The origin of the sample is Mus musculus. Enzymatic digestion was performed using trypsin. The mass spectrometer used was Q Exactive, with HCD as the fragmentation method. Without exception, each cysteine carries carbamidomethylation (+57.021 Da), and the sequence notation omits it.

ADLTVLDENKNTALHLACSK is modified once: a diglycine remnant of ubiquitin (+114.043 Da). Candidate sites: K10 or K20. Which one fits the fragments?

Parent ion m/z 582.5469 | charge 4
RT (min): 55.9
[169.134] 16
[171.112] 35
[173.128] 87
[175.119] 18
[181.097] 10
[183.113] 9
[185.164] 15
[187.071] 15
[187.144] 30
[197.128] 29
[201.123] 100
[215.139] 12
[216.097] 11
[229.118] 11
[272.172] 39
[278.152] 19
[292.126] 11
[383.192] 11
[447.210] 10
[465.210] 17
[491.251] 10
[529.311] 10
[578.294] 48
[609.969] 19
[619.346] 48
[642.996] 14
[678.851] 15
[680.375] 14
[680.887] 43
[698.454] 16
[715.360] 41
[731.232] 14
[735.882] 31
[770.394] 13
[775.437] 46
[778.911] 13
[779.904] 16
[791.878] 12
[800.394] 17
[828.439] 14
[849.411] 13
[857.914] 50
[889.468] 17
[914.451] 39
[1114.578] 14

Ion(s) y4 at 465.210, y6 at 715.360 and y7 at 828.439: match for K10, no match for K20. It sits on K10: ADLTVLDENK[GG]NTALHLACSK.

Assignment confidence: high
Peak annotations: {"465.210": "y4", "578.294": "y5", "715.360": "y6", "828.439": "y7", "1114.578": "y10", "678.851": "y11++", "735.882": "y12++", "800.394": "y13++", "857.914": "y14++", "914.451": "y15++", "609.969": "y15+++", "642.996": "y16+++", "187.071": "b2", "447.210": "y4-H2O", "791.878": "y13-NH3++", "849.411": "y14-NH3++", "383.192": "b4-H2O"}